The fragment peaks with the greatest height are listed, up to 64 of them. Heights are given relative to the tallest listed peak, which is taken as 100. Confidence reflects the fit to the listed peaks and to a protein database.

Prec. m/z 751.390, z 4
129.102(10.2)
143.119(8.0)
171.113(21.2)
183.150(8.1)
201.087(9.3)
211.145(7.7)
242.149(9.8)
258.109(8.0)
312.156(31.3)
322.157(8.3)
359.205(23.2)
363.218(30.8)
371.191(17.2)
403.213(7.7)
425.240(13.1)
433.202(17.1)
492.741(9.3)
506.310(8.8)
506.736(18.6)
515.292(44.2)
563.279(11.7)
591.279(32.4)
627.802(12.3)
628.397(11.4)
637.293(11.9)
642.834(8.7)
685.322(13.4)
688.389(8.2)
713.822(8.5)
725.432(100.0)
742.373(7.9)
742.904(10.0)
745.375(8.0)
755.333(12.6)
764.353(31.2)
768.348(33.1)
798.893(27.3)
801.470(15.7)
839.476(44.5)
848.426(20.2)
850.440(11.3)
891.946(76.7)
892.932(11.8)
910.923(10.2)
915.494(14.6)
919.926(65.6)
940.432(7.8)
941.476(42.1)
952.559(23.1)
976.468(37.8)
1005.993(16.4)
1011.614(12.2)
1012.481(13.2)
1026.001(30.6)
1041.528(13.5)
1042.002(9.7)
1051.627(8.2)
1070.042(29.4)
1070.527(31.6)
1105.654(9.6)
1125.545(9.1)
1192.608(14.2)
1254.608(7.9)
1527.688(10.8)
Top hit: VRHEDMPFLEDGTPVDIVLNPLGVPSR
How sure: very strong, 99%
PTMs: none
Molecular formula: C133H212N36O41S
Monoisotopic mass: 3001.5331 Da
Matched intensity: 56%
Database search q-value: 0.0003
Observed mass: 3001.531 Da
Termini: one end was not made by the enzyme
Order not shown by the fragments: V1-M6, P14-D16, P21-L22, G23-V24, P25-R27
Ions assigned: 725.43 = y7 | 919.93 = b16^2 | 839.48 = y8 | 515.29 = y5 | 976.47 = b17^2 | 768.35 = b6 | 312.16 = internal-PVD | 764.35 = b13^2 | 363.22 = y7^2 | 1026.00 = b18^2 | 359.21 = y3 | 952.56 = y9 | 171.11 = internal-LG | 506.74 = b8^2 | 433.20 = b7^2 | 685.32 = b11^2 | 1012.48 = b8 | 425.24 = internal-PVDI | 755.33 = b13-H2O^2 | 627.80 = b10^2 | 563.28 = b9^2 | 1527.69 = b13 | 910.92 = b16-H2O^2 | 1125.55 = b9 | 713.82 = b12^2 | 1051.63 = y10 | 183.15 = internal-PL-CO | 143.12 = internal-LG-CO | 1254.61 = b10 | 211.15 = internal-PL

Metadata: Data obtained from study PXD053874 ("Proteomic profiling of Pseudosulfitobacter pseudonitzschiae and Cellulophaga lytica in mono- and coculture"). Organisms in this study: Cellulophaga lytica and Pseudosulfitobacter pseudonitzschiae. Experimental condition: material: cells from agar colonies; medium: RMAR agar (1.2% agar). Proteolysis: trypsin. Precursors were fragmented using HCD; instrument: Orbitrap Exploris 480.